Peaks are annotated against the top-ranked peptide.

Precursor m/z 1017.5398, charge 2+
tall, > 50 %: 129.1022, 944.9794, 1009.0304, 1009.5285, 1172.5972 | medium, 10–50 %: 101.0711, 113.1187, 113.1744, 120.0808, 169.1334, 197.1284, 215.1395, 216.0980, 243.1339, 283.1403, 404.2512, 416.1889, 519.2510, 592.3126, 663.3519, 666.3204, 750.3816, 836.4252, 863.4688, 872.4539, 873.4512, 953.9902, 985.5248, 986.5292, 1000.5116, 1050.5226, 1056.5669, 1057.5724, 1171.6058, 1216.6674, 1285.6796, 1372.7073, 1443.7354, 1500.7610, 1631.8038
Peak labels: y1-H2O (129.10) | SAG internal (216.10) | y3 (404.25) | b4 (416.19) | y5 (592.31) | y6 (663.35) | y7 (750.38) | y8 (863.47) | b8 (872.45) | b8 M+1 (873.45) | b9 (985.52) | b9 M+1 (986.53) | precursor-NH3^2 (1009.03) | precursor-NH3^2 M+1 (1009.53) | b10 (1056.57) | b10 M+1 (1057.57) | b11 (1171.61)
Top hit: SRGDLETLLADLSAGMKEK
Confidence: fairly high
PTMs: none; Chemical formula: C85H148N24O31S; Calculated monoisotopic mass: 2033.0463 Da; Error: +9.2 ppm; Share of listed intensity explained: 48%; Cleavages seen: 9 of 18; From protein: Sel1 domain protein repeat-containing protein (Amuc_2163, B2UPU2); Organism: Akkermansia muciniphila

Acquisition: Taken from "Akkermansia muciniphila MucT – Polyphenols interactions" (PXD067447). The biological source of the sample is Akkermansia muciniphila ATCC BAA-835. Sample details: strain: MucT (ATCC BAA-835); material: cells; medium: basal medium; treatment: vehicle control; time: 21 h. Proteins were cut into peptides with trypsin. Instrument: Orbitrap Exploris 480, HCD.